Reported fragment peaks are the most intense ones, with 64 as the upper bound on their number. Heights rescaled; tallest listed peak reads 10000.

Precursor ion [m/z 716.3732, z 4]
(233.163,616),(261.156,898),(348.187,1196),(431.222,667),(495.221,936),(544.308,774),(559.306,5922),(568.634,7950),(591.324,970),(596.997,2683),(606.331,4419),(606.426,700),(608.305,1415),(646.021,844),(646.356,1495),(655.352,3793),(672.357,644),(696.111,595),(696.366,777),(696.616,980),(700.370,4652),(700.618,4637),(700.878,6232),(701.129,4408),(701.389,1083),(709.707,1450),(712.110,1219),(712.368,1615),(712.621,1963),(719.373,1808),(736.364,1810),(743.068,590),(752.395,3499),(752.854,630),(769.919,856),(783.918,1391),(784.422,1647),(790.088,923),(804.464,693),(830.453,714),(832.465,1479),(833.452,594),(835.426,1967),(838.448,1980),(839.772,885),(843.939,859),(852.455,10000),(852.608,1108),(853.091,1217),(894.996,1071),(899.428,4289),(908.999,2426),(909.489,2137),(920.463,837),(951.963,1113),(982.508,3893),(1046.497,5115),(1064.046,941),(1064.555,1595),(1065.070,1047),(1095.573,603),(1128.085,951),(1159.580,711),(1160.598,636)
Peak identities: {"261.16": "y(2)", "348.19": "y(3)", "431.22": "y(4)-CH4SO", "495.22": "y(4)", "544.31": "y(5)-CH4SO", "568.63": "b(14)^3", "591.32": "b(5)", "606.33": "b(15)^3", "608.31": "y(5)", "655.35": "b(16)^3", "700.37": "precursor-CH4SO^4", "700.62": "precursor-CH4SO^4 iso1", "709.71": "b(17)^3", "712.11": "precursor-NH3^4", "736.36": "y(6)", "752.40": "b(18)^3", "783.92": "b(13)^2", "784.42": "b(13)^2 iso1", "790.09": "b(19)^3", "832.47": "b(7)", "835.43": "y(7)-CH4SO", "843.94": "b(14)-NH3^2", "852.46": "b(14)^2", "899.43": "y(7)", "909.00": "b(15)^2", "951.96": "y(15)^2", "1046.50": "y(8)", "1128.09": "b(18)^2", "1159.58": "y(9)"}
Ranked matches:
1) SRVTFQLKAERSYHIFYQIM[+15.9949]SNK, 99%
Mods: oxidation on M20; Calculated monoisotopic mass: 2861.4647 Da; Mass error: -0.3 ppm; Explained intensity: 57%; Backbone bonds with an ion: 12 of 22; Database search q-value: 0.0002; Residues the ladder does not order: S1-F5, Q6-L7, A9-Y13, N22-K23

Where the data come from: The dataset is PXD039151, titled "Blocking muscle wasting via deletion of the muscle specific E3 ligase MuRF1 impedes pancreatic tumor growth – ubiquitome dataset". The sample is from Mus musculus. Recorded for this sample: material: tibialis anterior muscle (pooled); extract: diGly (K-ε-GG) ubiquitin remnant peptide enrichment. Protein digestion was performed with trypsin. Fragmentation by HCD; spectra measured on Orbitrap Fusion Lumos.